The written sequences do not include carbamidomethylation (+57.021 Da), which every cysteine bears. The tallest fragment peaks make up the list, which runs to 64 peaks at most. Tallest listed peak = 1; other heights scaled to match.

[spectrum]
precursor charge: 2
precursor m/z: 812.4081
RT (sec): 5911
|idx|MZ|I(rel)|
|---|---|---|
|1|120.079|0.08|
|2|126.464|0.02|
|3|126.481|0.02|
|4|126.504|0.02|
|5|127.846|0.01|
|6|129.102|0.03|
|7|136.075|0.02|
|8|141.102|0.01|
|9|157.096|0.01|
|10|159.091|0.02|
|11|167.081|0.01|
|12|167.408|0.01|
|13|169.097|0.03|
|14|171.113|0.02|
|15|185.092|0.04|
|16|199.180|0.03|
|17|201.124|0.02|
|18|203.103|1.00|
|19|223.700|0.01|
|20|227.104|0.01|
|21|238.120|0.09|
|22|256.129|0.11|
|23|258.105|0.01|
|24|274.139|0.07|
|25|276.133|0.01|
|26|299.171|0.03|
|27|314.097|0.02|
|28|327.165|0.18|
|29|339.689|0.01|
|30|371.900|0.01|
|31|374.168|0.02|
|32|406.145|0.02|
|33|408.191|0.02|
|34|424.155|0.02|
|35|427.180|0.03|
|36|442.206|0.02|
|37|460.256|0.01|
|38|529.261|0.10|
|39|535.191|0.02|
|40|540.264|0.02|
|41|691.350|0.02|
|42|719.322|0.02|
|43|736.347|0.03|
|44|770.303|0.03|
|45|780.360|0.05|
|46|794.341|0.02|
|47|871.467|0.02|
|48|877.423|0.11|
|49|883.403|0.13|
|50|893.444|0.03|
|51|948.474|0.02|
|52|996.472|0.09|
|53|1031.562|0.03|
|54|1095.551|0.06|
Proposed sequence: LAFQEFM(+15.99)IVPSAAPS
Confidence: fairly confident, 85%
Competing matches: something unlisted, doubtful, 15%
PTMs: oxidation on M7
Formula: C75H114N16O22S
Theoretical neutral mass: 1622.8014 Da
Error: +0.1 ppm
Bond coverage: 6 of 14
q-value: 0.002
Taxon: Sordaria macrospora
Residues the ladder does not order: L1-Q4, E5-M7, P10-A12, P14-S15
Peak identities:
203.103: y2
274.139: y3
529.261: y6
460.256: b4
883.403: b7
996.472: b8
1095.551: b9
185.092: y2-H2O
256.129: y3-H2O
327.165: y4-H2O
141.102: internal AP-CO
169.097: internal AP
276.133: internal FQ
406.145: internal EFM(+15.99)-H2O
408.191: internal FM(+15.99)I
424.155: internal EFM(+15.99)
120.079: F immonium

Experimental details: The material is from Sordaria macrospora. Recorded for this sample: strain: R19027 (wild type); genotype: wild type; genome: PRJNA391581; material: mycelium; time: 7 days; medium: BMM liquid medium; method: trypsin digestion, pH 8. The digesting enzyme was trypsin.